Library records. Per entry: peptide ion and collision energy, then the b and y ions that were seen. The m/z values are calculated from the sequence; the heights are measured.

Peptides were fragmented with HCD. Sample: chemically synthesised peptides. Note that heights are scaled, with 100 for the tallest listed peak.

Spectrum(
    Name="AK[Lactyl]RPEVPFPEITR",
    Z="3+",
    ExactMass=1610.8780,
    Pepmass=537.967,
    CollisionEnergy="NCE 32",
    peakList=[(175.119,38,"y1"),(272.160,4,"b2"),(308.177,29,"y5(2+)"),(327.682,17,"b5(2+)"),(377.216,11,"b6(2+)"),(381.711,2,"y6(2+)"),(389.251,10,"y3"),(425.743,33,"b7(2+)"),(428.262,9,"b3"),(430.237,2,"y7(2+)"),(499.277,4,"b8(2+)"),(518.293,4,"y4"),(544.293,1,"y9(2+)"),(592.819,1,"y10(2+)"),(615.346,91,"y5"),(654.357,32,"b5"),(670.870,3,"y11(2+)"),(753.425,47,"b6"),(762.414,12,"y6"),(770.928,1,"y12(2+)"),(850.478,100,"b7"),(859.467,28,"y7"),(997.547,5,"b8")]
)

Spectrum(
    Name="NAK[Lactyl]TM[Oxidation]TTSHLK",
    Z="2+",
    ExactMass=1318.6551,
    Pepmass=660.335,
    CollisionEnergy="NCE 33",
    peakList=[(147.113,17,"y1"),(186.087,24,"b2"),(260.197,18,"y2"),(386.203,81,"b3"),(397.256,15,"y3"),(467.737,3,"y8(2+)"),(484.288,15,"y4"),(487.251,6,"b4"),(567.795,41,"y9(2+)"),(585.336,18,"y5"),(603.313,11,"y10(2+)"),(686.383,35,"y6"),(833.419,38,"y7"),(934.466,100,"y8"),(1060.473,2,"b9"),(1134.582,36,"y9"),(1173.557,3,"b10")]
)

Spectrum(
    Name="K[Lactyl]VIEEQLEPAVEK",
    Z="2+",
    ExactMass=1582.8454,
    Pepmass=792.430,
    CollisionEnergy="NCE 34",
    peakList=[(147.113,10,"y1"),(276.155,12,"y2"),(300.192,51,"b2"),(375.224,8,"y3"),(413.276,19,"b3"),(446.261,4,"y4"),(542.318,6,"b4"),(543.314,100,"y5"),(671.361,3,"b5"),(672.356,15,"y6"),(785.440,12,"y7"),(799.420,3,"b6"),(912.504,2,"b7"),(913.499,7,"y8"),(1041.546,2,"b8"),(1042.542,19,"y9"),(1171.584,26,"y10"),(1284.668,39,"y11"),(1383.737,5,"y12")]
)

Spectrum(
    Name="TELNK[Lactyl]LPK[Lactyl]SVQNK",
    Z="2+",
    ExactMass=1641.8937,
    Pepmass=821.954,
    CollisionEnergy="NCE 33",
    peakList=[(147.113,11,"y1"),(231.098,46,"b2"),(261.156,13,"y2"),(344.182,11,"b3"),(386.216,7,"b6(2+)"),(389.214,9,"y3"),(458.225,11,"b4"),(488.283,8,"y4"),(575.315,23,"y5"),(658.341,17,"b5"),(872.484,100,"y7"),(985.568,28,"y8"),(1155.626,7,"b9"),(1185.684,7,"y9")]
)

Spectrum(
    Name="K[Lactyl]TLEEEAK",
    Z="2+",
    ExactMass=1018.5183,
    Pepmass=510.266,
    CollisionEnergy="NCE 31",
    peakList=[(147.113,34,"y1"),(218.150,55,"y2"),(302.171,46,"b2"),(347.193,16,"y3"),(359.685,1,"y6(2+)"),(401.695,1,"b6(2+)"),(410.208,1,"y7(2+)"),(415.255,15,"b3"),(476.235,26,"y4"),(544.298,3,"b4"),(605.278,34,"y5"),(673.340,7,"b5"),(718.362,100,"y6"),(802.383,6,"b6"),(819.409,73,"y7")]
)

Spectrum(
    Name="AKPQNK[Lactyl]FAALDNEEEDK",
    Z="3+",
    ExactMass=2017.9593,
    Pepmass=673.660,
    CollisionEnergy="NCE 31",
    peakList=[(147.113,62,"y1"),(200.139,100,"b2"),(262.140,75,"y2"),(370.208,32,"b6(2+)"),(391.182,38,"y3"),(425.251,12,"b4"),(439.672,2,"y7(2+)"),(443.743,7,"b7(2+)"),(479.261,4,"b8(2+)"),(520.225,41,"y4"),(539.294,14,"b5"),(640.786,17,"y11(2+)"),(649.268,3,"y5"),(685.857,9,"b12(2+)"),(739.410,51,"b6"),(763.310,33,"y6"),(878.337,76,"y7"),(886.478,24,"b7"),(957.515,15,"b8"),(991.421,61,"y8"),(1028.552,15,"b9"),(1062.459,77,"y9"),(1133.496,50,"y10"),(1141.636,13,"b10"),(1280.564,4,"y11")]
)

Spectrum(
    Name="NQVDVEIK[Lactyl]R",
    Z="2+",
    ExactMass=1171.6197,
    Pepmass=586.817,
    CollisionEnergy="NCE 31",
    peakList=[(175.119,32,"y1"),(243.109,57,"b2"),(309.184,1,"y4(2+)"),(375.235,10,"y2"),(457.204,5,"b4"),(488.319,16,"y3"),(556.273,3,"b5"),(617.362,27,"y4"),(685.315,1,"b6"),(716.430,22,"y5"),(831.457,100,"y6"),(930.525,48,"y7"),(998.515,2,"b8"),(1058.584,2,"y8")]
)

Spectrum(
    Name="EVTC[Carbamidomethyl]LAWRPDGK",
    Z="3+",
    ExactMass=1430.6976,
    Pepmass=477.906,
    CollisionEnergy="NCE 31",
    peakList=[(147.113,100,"y1"),(204.134,58,"y2"),(229.118,9,"b2"),(319.161,1,"y3"),(379.701,13,"y6(2+)"),(415.219,39,"y7(2+)"),(416.214,11,"y4"),(471.761,31,"y8(2+)"),(551.777,35,"y9(2+)"),(572.315,8,"y5"),(602.301,36,"y10(2+)"),(758.394,23,"y6"),(829.432,34,"y7"),(942.516,14,"y8"),(1016.498,1,"b8")]
)

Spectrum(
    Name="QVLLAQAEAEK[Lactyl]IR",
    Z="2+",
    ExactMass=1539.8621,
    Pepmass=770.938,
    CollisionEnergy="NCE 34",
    peakList=[(175.119,19,"y1"),(228.134,40,"b2"),(288.203,6,"y2"),(341.218,35,"b3"),(454.302,7,"b4"),(488.319,8,"y3"),(525.340,3,"b5"),(617.362,7,"y4"),(688.399,21,"y5"),(817.441,28,"y6"),(888.479,50,"y7"),(1016.537,52,"y8"),(1053.557,3,"b10"),(1087.574,100,"y9"),(1200.658,53,"y10"),(1313.742,52,"y11"),(1412.811,2,"y12")]
)

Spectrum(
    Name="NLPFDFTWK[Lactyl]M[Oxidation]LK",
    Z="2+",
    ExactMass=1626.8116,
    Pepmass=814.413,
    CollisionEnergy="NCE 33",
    peakList=[(147.113,16,"y1"),(228.134,31,"b2"),(260.197,11,"y2"),(325.187,19,"b3"),(407.232,42,"y3"),(521.276,3,"y7(2+)"),(607.348,44,"y4"),(700.850,52,"y10(2+)"),(793.428,50,"y5"),(894.475,58,"y6"),(1041.544,48,"y7"),(1156.571,100,"y8"),(1303.639,56,"y9"),(1400.692,74,"y10")]
)

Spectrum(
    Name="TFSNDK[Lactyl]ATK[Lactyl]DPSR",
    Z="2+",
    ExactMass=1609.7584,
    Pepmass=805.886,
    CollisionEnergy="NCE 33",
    peakList=[(175.119,31,"y1"),(249.123,20,"b2"),(262.151,4,"y2"),(336.155,5,"b3"),(359.204,100,"y3"),(474.231,20,"y4"),(523.777,2,"y8(2+)"),(565.225,6,"b5"),(674.347,18,"y5"),(765.341,1,"b6"),(775.394,49,"y6"),(846.432,67,"y7"),(1046.548,29,"y8"),(1161.575,25,"y9"),(1275.618,13,"y10"),(1362.650,39,"y11")]
)

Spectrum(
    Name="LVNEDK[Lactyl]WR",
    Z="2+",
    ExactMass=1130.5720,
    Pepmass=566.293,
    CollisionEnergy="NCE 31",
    peakList=[(175.119,15,"y1"),(213.160,26,"b2"),(327.203,4,"b3"),(338.674,1,"y4(2+)"),(361.198,9,"y2"),(386.198,1,"b6(2+)"),(403.196,2,"y5(2+)"),(456.245,1,"b4"),(460.217,4,"y6(2+)"),(561.314,16,"y3"),(571.272,1,"b5"),(676.341,22,"y4"),(771.388,1,"b6"),(805.384,19,"y5"),(919.427,100,"y6"),(957.468,1,"b7"),(1018.495,10,"y7")]
)